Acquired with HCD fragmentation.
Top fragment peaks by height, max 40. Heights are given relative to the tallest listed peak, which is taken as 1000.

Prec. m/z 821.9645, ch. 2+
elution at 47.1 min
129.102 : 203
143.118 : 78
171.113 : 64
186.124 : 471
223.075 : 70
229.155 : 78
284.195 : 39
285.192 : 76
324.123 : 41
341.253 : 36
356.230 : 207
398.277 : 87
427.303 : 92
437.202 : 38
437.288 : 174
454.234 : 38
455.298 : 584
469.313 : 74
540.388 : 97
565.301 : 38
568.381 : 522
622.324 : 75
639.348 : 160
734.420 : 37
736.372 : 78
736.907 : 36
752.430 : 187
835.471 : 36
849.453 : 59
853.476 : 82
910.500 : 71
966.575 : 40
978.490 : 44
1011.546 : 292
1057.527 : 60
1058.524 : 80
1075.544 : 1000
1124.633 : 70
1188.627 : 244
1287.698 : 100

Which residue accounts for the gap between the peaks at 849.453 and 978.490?
They sit 129.037 apart, and that matches glutamate (E) (residue mass 129.043).

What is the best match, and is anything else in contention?
AVGKVIPELNGKLTGM(ox)
ID confidence: 99%

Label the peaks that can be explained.
a2 at 143.118 | b2 at 171.113 | internal-GK at 186.124 | y2 at 223.075 | internal-VGK at 285.192 | y3 at 324.123 | internal-KVI at 341.253 | b4 at 356.230 | internal-GKVI at 398.277 | a5 at 427.303 | y4 at 437.202 | b5-H2O at 437.288 | b5 at 455.298 | a6 at 540.388 | y5 at 565.301 | b6 at 568.381 | y6 at 622.324 | internal-PELNGK at 639.348 | y7 at 736.372 | y14(2+) at 736.907 | y8 at 849.453 | y9 at 978.490 | y10-CH4SO at 1011.546 | y10-H2O at 1057.527 | y10-NH3 at 1058.524 | y10 at 1075.544 | y11-CH4SO at 1124.633 | y11 at 1188.627 | y12 at 1287.698

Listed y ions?
y2, y3, y4, y5, y6, y7, y8, y9, y10, y11, y12 and y14.

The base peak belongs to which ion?
m/z: 1075.544 | Ion: y10 | Description: the last 10 residues (PELNGKLTGM), charge 1+

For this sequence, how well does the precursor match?
The calculated m/z comes out at 821.9635, for an error of +1.3 ppm.